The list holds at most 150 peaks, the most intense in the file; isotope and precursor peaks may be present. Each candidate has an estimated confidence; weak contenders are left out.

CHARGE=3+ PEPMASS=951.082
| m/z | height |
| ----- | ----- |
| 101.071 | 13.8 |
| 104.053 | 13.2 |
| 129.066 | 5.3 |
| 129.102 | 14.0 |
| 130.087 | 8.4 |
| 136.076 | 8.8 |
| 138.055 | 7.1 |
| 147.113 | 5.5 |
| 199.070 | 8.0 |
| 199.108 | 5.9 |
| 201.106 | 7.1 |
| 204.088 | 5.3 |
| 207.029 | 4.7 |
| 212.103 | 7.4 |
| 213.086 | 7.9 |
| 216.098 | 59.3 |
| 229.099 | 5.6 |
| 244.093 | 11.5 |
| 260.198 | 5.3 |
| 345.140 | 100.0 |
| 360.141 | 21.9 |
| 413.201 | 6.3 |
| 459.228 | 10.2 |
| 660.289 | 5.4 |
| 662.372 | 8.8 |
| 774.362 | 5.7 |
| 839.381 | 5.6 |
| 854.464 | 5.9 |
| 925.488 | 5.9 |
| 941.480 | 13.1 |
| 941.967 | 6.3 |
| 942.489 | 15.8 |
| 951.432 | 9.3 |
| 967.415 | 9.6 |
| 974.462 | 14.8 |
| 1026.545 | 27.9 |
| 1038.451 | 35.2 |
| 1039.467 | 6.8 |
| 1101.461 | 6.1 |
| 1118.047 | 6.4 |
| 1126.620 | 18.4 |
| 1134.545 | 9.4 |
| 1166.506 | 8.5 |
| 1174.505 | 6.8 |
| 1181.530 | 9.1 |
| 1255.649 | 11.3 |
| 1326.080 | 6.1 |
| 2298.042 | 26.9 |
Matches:
1. TNEIQNVAMHDGEM(ox)QVAEEQM(ox)WTK (40%)
2. TNEIQNVAM(ox)HDGEMQVAEEQM(ox)WTK (20%)
Measured neutral mass: 2850.224 Da
Fragment matches under the best match:
147.113 → y1
967.415 → y7
1038.451 → y8
216.098 → b2
345.140 → b3
129.102 → y1-H2O
130.087 → y1-NH3
974.462 → y8-CH4SO
199.070 → b2-NH3
101.071 → Q immonium
104.053 → M immonium

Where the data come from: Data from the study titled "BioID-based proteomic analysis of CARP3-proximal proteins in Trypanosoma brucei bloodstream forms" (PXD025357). Sample origin: Trypanosoma brucei. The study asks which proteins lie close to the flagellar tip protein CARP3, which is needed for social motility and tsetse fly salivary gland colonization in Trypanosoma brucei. BioID streptavidin enrichment; short SDS-PAGE single band, reduction, alkylation, in-gel trypsin digest; nanoLC C18 108 min gradient on Q Exactive, positive mode, top-12 data-dependent HCD. Recorded for this sample: material: cells; time: bloodstream form. Digestion protease: trypsin. Data were collected on Q Exactive. Where isotope peaks gave a fragment's charge, it was converted to its singly charged m/z.